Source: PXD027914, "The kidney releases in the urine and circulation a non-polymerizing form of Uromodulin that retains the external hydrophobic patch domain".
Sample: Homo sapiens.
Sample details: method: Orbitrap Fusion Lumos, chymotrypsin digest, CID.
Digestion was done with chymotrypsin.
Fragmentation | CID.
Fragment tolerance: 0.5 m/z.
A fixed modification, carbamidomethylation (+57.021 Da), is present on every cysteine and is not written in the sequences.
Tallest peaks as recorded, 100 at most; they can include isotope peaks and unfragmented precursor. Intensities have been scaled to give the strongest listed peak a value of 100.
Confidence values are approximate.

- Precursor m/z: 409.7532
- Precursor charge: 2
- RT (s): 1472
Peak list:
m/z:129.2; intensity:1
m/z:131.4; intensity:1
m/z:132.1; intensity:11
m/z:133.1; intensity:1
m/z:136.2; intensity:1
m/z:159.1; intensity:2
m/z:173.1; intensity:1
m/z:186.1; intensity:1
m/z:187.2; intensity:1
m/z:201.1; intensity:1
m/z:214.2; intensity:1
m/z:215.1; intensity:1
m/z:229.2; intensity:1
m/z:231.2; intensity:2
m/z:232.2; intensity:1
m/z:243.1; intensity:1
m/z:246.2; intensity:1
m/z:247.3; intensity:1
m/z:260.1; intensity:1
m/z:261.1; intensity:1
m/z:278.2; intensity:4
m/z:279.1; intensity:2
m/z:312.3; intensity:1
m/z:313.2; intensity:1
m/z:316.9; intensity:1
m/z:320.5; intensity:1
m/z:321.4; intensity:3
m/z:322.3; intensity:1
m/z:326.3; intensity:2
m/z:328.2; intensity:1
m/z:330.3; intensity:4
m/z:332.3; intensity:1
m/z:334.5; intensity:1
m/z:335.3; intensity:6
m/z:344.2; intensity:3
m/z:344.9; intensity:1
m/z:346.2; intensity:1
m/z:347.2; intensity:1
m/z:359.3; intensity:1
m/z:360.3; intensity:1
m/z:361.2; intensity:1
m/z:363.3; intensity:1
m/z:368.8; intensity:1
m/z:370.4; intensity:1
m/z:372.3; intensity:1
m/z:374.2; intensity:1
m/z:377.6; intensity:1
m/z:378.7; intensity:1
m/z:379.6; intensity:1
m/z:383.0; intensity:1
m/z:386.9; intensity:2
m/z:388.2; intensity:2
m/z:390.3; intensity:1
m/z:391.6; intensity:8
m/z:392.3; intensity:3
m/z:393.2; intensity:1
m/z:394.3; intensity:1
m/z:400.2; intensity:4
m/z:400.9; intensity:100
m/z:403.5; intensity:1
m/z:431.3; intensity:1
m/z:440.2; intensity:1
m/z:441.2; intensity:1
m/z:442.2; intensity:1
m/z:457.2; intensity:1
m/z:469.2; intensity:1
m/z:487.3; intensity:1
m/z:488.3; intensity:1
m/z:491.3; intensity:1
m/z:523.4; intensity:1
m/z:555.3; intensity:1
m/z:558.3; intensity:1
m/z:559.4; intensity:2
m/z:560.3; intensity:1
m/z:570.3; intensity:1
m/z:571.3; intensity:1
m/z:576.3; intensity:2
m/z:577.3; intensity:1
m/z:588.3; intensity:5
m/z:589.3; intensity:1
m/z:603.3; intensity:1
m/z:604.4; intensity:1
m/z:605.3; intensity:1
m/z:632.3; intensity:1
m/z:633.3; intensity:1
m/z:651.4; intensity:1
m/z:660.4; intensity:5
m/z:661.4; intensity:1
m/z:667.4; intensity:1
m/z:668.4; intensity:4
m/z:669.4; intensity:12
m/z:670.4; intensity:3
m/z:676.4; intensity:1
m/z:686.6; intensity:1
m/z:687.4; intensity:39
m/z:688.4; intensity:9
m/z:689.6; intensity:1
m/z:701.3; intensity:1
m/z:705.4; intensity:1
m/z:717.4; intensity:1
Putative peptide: TGTKVTVL
Certainty: very high, 99%
Monoisotopic mass: 817.4909 Da
Mass error: +1.1 ppm
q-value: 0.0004
Residues the ladder does not order: T1-G2, T3-K4, V5-T6
Fragment ions:
y(1)+: 132.1
y(2)+: 231.2
b(7)++: 344.2
b(4)+: 388.2
precursor-H2O++: 400.9
b(6)+: 588.3
b(6)+ isotope: 589.3
y(6)+: 660.4
y(6)+ isotope: 661.4
b(7)-H2O+: 669.4
b(7)+: 687.4
b(7)+ isotope: 688.4